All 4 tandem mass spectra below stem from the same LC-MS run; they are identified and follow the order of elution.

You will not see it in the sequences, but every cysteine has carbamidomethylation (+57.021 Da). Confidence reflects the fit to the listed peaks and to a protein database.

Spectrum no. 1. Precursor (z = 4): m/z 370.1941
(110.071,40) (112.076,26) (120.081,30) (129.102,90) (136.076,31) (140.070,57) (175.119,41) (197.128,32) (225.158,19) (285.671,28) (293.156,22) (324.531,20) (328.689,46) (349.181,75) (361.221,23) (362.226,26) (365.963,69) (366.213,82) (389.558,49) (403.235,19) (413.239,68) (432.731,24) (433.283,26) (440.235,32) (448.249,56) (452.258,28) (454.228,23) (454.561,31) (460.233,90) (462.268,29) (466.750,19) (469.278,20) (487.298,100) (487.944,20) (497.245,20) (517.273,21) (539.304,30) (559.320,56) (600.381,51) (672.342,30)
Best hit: VCGKTFISHSSVR
Assignment confidence: very high, 99%
Bonds covered: 8 of 12
Fragment ions: 175.119 is y1, 361.221 is y3, 448.249 is y4, 293.156 is y5++, 672.342 is y6, 466.750 is y8++, 517.273 is y9++, 460.233 is y12+++, 110.071 is H immonium, 120.081 is F immonium

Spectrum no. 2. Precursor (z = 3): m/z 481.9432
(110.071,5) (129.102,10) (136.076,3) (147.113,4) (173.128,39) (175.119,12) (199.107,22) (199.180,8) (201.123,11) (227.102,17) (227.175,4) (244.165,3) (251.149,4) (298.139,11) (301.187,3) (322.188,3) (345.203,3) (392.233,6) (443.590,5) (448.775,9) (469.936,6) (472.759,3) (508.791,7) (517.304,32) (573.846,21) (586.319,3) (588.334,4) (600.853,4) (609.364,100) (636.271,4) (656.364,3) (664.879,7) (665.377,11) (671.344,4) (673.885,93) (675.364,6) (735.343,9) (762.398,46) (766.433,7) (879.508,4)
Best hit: PEAIHLGPRQAVR
Assignment confidence: very high, 99%
Bonds covered: 7 of 12
Fragment ions: 175.119 is y1, 392.233 is y7++, 448.775 is y8++, 517.304 is y9++, 573.846 is y10++, 609.364 is y11++, 673.885 is y12++, 227.102 is b2, 298.139 is b3, 766.433 is y7-NH3, 879.508 is y8-NH3, 508.791 is y9-NH3++, 600.853 is y11-NH3++, 664.879 is y12-H2O++, 665.377 is y12-NH3++, 199.107 is a2, 251.149 is IH internal, 322.188 is AIH internal, 110.071 is H immonium

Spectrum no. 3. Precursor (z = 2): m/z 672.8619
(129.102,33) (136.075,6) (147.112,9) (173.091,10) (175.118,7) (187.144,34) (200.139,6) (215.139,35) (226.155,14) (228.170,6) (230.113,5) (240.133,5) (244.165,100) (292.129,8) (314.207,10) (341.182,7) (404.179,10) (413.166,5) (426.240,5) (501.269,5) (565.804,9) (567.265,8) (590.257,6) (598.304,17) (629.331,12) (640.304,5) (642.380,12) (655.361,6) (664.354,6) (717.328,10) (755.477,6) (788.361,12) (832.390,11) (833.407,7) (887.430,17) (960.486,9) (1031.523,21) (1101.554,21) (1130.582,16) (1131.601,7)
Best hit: TIVAKEICADPK
Assignment confidence: very high, 99%
Bonds covered: 8 of 11
Fragment ions: 147.112 is y1, 244.165 is y2, 590.257 is y5, 832.390 is y7, 960.486 is y8, 1031.523 is y9, 1130.582 is y10, 565.804 is y10++, 215.139 is b2, 314.207 is b3, 642.380 is b6, 755.477 is b7, 1101.554 is b10, 129.102 is y1-H2O, 226.155 is y2-H2O, 341.182 is y3-H2O, 187.144 is a2, 664.354 is precursor-NH3++, 200.139 is AK internal

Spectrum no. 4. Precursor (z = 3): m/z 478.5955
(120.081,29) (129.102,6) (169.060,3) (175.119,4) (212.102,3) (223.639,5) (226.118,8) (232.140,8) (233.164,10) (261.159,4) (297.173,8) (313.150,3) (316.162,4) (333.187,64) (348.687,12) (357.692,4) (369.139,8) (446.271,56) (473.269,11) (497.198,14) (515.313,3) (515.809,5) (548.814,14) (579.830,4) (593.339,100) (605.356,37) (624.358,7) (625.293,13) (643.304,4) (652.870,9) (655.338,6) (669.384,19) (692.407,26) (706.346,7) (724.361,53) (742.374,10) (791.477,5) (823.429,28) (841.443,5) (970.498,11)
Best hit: EGAEQKVVFITGR
Assignment confidence: very high, 99%
Bonds covered: 9 of 12
Fragment ions: 175.119 is y1, 232.140 is y2, 333.187 is y3, 446.271 is y4, 223.639 is y4++, 593.339 is y5, 297.173 is y5++, 692.407 is y6, 791.477 is y7, 624.358 is y11++, 652.870 is y12++, 643.304 is b6, 742.374 is b7, 841.443 is b8, 316.162 is y3-NH3, 515.313 is y9-H2O++, 515.809 is y9-NH3++, 579.830 is y10-H2O++, 169.060 is b2-H2O, 369.139 is b4-H2O, 497.198 is b5-H2O, 625.293 is b6-H2O, 313.150 is b6-H2O++, 724.361 is b7-H2O, 823.429 is b8-H2O, 970.498 is b9-H2O, 233.164 is FI-CO internal, 261.159 is FI internal, 120.081 is F immonium

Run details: Recorded for this sample: run type: standard. Peptide fragmentation: HCD. The peptides are synthetic standards.